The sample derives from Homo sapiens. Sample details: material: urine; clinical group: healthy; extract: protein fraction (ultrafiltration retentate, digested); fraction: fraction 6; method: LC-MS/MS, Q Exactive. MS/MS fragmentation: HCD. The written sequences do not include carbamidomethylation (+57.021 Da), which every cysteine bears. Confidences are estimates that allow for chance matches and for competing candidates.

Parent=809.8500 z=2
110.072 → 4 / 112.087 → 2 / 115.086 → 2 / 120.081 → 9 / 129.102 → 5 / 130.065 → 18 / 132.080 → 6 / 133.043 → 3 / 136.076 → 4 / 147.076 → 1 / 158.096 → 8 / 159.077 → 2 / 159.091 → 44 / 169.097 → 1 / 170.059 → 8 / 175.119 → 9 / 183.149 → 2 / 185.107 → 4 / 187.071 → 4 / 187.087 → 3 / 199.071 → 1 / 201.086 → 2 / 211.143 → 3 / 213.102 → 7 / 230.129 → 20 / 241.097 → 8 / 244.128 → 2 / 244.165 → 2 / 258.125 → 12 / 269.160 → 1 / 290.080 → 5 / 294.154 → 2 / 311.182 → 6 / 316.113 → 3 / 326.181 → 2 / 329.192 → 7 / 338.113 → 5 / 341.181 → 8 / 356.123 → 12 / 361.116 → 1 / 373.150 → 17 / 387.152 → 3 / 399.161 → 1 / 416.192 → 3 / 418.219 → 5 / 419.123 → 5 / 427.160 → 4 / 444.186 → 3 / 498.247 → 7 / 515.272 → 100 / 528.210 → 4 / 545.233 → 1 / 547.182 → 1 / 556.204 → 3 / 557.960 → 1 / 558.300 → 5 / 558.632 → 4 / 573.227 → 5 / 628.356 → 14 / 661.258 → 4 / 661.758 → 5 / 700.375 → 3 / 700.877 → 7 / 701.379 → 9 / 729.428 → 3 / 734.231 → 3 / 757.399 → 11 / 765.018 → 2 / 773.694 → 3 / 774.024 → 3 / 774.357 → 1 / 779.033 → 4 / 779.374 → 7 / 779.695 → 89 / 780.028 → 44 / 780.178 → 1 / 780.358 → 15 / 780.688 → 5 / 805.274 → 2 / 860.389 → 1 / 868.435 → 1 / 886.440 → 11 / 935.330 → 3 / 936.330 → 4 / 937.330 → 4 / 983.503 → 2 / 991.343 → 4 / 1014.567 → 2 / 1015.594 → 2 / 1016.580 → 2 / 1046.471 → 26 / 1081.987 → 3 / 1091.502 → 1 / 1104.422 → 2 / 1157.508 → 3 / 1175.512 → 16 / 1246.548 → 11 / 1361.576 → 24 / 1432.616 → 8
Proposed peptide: WADAECEEIPGRW [very high]
Modified residues: only the fixed ones | Mass error: -1.7 ppm | Order not fixed by the main ion series: G11-W13
Fragment annotation: 515.272: y4; 159.091: imm(W); 1046.471: y8; 1361.576: y11; 230.129: a2; 373.150: b3; 1175.512: y9; 628.356: y5; 258.125: b2; 1246.548: y10; 886.440: y7; 757.399: y6; 1432.616: y12; 498.247: y4-NH3; 311.182: int(PGR); 419.123: int(ECE); 418.219: y3; 290.080: int(EC); 573.227: b5; 187.071: int(AD); 991.343: b8; 1157.508: y9-H2O; 316.113: int(DAE); 387.152: int(ADAE); 444.186: b4; 416.192: a4; 187.087: y1-H2O; 211.143: int(IP); 133.043: imm(C(cam)); 201.086: int(AE); 159.077: int(AD-CO); 1104.422: b9; 183.149: int(IP-CO); 112.087: imm(R-NH3); 868.435: y7-H2O; 361.116: int(AEC); 545.233: a5